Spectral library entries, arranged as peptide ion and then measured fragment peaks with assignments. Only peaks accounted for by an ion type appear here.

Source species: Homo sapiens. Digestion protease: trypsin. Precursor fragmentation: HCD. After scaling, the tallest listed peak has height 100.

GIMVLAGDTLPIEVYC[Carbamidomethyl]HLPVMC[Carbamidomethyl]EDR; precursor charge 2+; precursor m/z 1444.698
104.054,10 "imm(M)"
171.113,6 "b2"
175.119,20 "y1"
203.122,3 "MV-CO internal"
231.117,5 "MV internal"
284.198,3 "VLA internal"
290.147,7 "y2"
302.154,43 "b3"
340.187,5 "PIE internal"
344.201,5 "IMV internal"
373.228,8 "a4"
401.223,32 "b4"
415.238,6 "MVLA internal"
419.190,3 "y3"
486.312,8 "a5"
514.307,14 "b5"
557.349,7 "a6"
579.221,10 "y4"
585.344,13 "b6"
642.366,4 "b7"
710.261,12 "y5"
757.394,4 "b8"
840.428,12 "b9-H2O"
858.440,14 "b9"
889.355,3 "y7-NH3"
906.383,100 "y7"
953.514,10 "b10-H2O"
959.438,12 "y15^2"
959.940,16 "y15^2 M+1"
971.526,6 "b10"
1019.467,20 "y8"
1066.502,6 "y17^2"
1067.007,9 "y17^2 M+1"
1152.532,4 "y19^2"
1153.030,6 "y19^2 M+1"
1156.527,13 "y9"
1316.557,12 "y10"
1436.193,6 "prec-NH3^2"
1479.622,16 "y11"
1578.689,9 "y12"
1707.732,6 "y13"
1869.929,4 "b17"
1917.874,38 "y15"
1983.018,7 "b18"
1984.020,10 "b18 M+1"
2030.952,3 "y16"
2031.967,5 "y16 M+1"
Est. probability: 99%

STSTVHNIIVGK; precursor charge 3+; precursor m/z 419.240
110.072,100 "imm(H)"
129.103,47 "y1-H2O"
130.086,25 "y1-NH3"
147.113,37 "y1"
161.092,80 "a2"
171.076,16 "b2-H2O"
186.124,13 "y2-H2O"
187.108,9 "y2-NH3"
189.087,53 "b2"
204.135,60 "y2"
303.204,33 "y3"
390.740,33 "y7^2"
416.287,12 "y4"
440.273,14 "y8^2"
490.799,9 "y9^2"
534.315,43 "y10^2"
643.412,13 "y6"
780.476,21 "y7"
Est. probability: 99%